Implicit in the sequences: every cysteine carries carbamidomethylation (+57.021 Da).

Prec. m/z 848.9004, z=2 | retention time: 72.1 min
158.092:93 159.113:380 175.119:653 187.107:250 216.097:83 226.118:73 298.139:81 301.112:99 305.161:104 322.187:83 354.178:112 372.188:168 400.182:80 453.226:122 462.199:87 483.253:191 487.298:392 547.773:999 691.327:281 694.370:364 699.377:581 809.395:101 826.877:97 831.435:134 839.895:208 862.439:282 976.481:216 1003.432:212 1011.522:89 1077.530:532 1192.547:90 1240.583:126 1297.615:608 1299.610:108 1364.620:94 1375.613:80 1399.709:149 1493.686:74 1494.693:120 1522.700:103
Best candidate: SVETADERDQLMFR
Match probability: 0.99
Modified residues: none
Calculated monoisotopic mass: 1695.7886 Da
Precursor mass error: -1.4 ppm
Share of listed intensity explained: 50%
Bonds covered: 9 of 13
Species: Ruegeria pomeroyi
Order not shown by the fragments: S1-V2, T4-D6, Q10-L11
Annotated peaks: 175.119 is y1; 322.187 is y2; 453.226 is y3; 694.370 is y5; 809.395 is y6; 483.253 is y7++; 547.773 is y8++; 691.327 is y11++; 187.107 is b2; 1003.432 is b9; 1375.613 is b12; 158.092 is y1-NH3; 305.161 is y2-NH3; 1192.547 is y9-NH3; 1364.620 is y11-NH3; 298.139 is b3-H2O; 159.113 is a2; 839.895 is precursor-H2O++

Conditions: The study's record names Alteromonas macleodii and Ruegeria pomeroyi DSS-3. Recorded for this sample: strain: DSS-3; material: cells; medium: acetate. Proteins were subjected to digestion with trypsin. The data come from Orbitrap Fusion.